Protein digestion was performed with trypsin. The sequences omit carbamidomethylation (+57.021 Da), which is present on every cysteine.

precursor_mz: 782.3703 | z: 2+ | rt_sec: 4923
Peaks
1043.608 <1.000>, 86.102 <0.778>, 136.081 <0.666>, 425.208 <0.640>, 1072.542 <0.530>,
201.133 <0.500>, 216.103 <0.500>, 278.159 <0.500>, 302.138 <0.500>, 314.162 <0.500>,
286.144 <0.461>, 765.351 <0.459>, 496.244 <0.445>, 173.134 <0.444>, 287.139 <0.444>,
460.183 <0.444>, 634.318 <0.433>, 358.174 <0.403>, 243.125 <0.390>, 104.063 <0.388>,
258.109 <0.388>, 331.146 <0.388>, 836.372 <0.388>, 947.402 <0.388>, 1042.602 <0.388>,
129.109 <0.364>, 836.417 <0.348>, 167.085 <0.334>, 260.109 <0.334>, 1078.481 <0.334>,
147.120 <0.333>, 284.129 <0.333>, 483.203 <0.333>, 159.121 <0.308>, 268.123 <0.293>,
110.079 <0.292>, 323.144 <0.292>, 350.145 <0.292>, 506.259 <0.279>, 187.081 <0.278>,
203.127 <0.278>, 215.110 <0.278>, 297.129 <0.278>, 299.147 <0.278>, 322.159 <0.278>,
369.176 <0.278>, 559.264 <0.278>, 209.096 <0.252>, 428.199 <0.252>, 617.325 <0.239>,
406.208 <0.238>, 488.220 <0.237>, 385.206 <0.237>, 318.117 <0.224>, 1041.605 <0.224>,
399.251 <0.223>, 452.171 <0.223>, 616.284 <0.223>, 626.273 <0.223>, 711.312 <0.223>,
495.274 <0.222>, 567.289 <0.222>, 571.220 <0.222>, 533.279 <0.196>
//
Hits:
1. LSVDANQAMQEVMK: high, 90%
Mods: none
Elemental formula: C64H110N18O23S2
Monoisotopic mass: 1562.7433 Da
Explained intensity: 16%
Bond coverage: 6 of 13
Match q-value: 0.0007
Residues the ladder does not order: L1-A5, N6-Q7, E11-V12, M13-K14
Fragment annotation: 278.159 y2, 765.351 y6, 173.134 a2, 634.318 y5, 947.402 y8-NH3, 836.417 y7, 1078.481 y9, 506.259 y4, 616.284 y5-H2O, 711.312 b7-NH3